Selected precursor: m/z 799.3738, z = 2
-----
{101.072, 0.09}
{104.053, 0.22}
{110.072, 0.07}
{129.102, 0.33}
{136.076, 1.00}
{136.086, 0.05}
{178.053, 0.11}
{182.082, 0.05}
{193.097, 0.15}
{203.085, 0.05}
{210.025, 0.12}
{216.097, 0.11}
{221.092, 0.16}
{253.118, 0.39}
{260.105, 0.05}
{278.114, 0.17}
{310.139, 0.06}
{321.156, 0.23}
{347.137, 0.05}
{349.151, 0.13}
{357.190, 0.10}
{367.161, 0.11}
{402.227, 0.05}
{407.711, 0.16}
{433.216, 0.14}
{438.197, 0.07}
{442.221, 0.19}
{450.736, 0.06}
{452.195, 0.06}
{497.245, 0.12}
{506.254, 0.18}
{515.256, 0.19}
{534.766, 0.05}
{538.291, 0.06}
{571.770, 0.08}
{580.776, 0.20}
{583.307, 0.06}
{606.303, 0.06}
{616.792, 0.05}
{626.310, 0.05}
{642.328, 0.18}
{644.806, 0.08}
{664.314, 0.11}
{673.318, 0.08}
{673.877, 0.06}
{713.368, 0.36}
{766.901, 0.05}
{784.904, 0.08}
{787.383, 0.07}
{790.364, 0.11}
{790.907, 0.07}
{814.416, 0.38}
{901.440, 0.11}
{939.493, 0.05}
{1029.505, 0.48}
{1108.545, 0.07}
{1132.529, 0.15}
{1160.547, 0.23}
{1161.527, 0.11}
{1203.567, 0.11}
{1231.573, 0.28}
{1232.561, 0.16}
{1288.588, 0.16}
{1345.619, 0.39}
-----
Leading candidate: RGVGSNAATSQMAGGYA - 0.99
Chemical formula: C64H104N22O24S; Calculated mass: 1596.7315 Da; Precursor mass error: +1.0 ppm; Cleavages seen: 9 of 16; Protein match: Plasmolipin (PLLP, Q9Y342); Protein's organism: Homo sapiens; Observed mass: 1596.733 Da
Ion assignments:
-----
{101.072, 0.09} immonium Q
{104.053, 0.22} immonium M
{110.072, 0.07} ?
{129.102, 0.33} ?
{136.076, 1.00} immonium Y
{136.086, 0.05} ?
{178.053, 0.11} ?
{182.082, 0.05} ?
{193.097, 0.15} int. GY-CO
{203.085, 0.05} int. MA
{210.025, 0.12} ?
{216.097, 0.11} int. SQ
{221.092, 0.16} int. GY
{253.118, 0.39} y2
{260.105, 0.05} int. QM
{278.114, 0.17} int. GGY
{310.139, 0.06} y3
{321.156, 0.23} ?
{347.137, 0.05} int. SQM
{349.151, 0.13} y4-H2O
{357.190, 0.10} b8²⁺
{367.161, 0.11} y4
{402.227, 0.05} ?
{407.711, 0.16} b9²⁺
{433.216, 0.14} ?
{438.197, 0.07} y5
{442.221, 0.19} b10-H2O²⁺
{450.736, 0.06} ?
{452.195, 0.06} ?
{497.245, 0.12} ?
{506.254, 0.18} b11-H2O²⁺
{515.256, 0.19} b11²⁺
{534.766, 0.05} ?
{538.291, 0.06} ?
{571.770, 0.08} b12-H2O²⁺
{580.776, 0.20} b12²⁺
{583.307, 0.06} ?
{606.303, 0.06} ?
{616.792, 0.05} ?
{626.310, 0.05} ?
{642.328, 0.18} b7
{644.806, 0.08} b14²⁺
{664.314, 0.11} b15-H2O²⁺
{673.318, 0.08} b15²⁺
{673.877, 0.06} ?
{713.368, 0.36} b8
{766.901, 0.05} ?
{784.904, 0.08} ?
{787.383, 0.07} ?
{790.364, 0.11} p-H2O²⁺
{790.907, 0.07} ?
{814.416, 0.38} b9
{901.440, 0.11} b10
{939.493, 0.05} ?
{1029.505, 0.48} b11
{1108.545, 0.07} ?
{1132.529, 0.15} ?
{1160.547, 0.23} b12
{1161.527, 0.11} ?
{1203.567, 0.11} ?
{1231.573, 0.28} b13
{1232.561, 0.16} ?
{1288.588, 0.16} ?
{1345.619, 0.39} b15
-----

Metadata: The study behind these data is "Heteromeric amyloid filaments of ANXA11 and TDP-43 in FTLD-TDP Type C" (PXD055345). The origin of the sample is Homo sapiens. Conditions of this sample: material: prefrontal cortex, sarkosyl-insoluble filament extract; clinical group: FTLD-TDP type C; extract: sarkosyl-insoluble, chymotrypsin digest; fraction: 3. enzyme=chymotrypsin. The spectra come from Q Exactive Plus, and fragmentation was by HCD.